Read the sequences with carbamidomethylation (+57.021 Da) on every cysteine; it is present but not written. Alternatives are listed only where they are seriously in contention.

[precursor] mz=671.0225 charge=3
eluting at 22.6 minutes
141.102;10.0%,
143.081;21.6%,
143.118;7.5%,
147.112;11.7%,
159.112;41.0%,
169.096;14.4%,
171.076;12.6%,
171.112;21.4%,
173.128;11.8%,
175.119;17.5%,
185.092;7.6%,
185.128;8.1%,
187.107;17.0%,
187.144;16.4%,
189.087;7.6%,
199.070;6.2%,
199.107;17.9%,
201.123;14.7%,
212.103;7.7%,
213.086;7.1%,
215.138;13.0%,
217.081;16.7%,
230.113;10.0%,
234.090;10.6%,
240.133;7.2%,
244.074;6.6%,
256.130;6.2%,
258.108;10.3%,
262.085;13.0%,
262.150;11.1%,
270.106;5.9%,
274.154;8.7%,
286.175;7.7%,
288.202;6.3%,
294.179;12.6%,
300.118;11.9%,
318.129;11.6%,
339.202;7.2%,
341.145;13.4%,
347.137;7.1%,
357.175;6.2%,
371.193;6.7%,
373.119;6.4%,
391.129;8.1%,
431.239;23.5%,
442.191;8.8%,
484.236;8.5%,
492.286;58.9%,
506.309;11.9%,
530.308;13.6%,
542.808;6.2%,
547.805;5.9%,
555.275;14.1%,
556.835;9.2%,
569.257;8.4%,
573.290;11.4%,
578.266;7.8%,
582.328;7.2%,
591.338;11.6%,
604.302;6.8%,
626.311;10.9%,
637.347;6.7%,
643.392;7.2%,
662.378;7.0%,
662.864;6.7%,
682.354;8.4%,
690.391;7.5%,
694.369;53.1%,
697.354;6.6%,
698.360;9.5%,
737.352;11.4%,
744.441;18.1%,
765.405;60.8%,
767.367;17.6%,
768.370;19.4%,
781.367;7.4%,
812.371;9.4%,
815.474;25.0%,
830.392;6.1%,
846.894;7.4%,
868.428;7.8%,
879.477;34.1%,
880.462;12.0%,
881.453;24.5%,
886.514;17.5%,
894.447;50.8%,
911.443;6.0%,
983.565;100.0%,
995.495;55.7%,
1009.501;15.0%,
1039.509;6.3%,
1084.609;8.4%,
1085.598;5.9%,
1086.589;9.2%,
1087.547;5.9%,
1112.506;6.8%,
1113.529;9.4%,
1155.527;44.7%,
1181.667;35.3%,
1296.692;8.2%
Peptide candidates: {"AASETLAADPTPAATIVHFK": "99%"}
Chemical formula: C90H143N23O29; Precursor mass error: +1.7 ppm; Explained intensity: 36%; Backbone bonds with an ion: 15 of 19; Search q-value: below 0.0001; Stretches of unproven order: E4-L6
Peak identities: b2 143.08, y1 147.11, b3-18 212.10, b3 230.11, PAA internal 240.13, AAD internal 258.11, TLA internal 286.18, y2 294.18, SET-18 internal 300.12, SET internal 318.13, b4-18 341.15, LAAD internal 371.19, y3 431.24, b5-18 442.19, y9^2+ 492.29, y4 530.31, y10^2+ 542.81, b6-18 555.28, b6 573.29, y11-18^2+ 582.33, y11^2+ 591.34, b7-18 626.31, y5 643.39, b8-18 697.35, y6 744.44, b9-18 812.37, y7 815.47, b9 830.39, y8 886.51, y9 983.57, y10 1084.61, y11 1181.67, y12 1296.69

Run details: Sampled organism(s): Canis lupus lupus. Enzyme: trypsin. Data acquired on Q Exactive.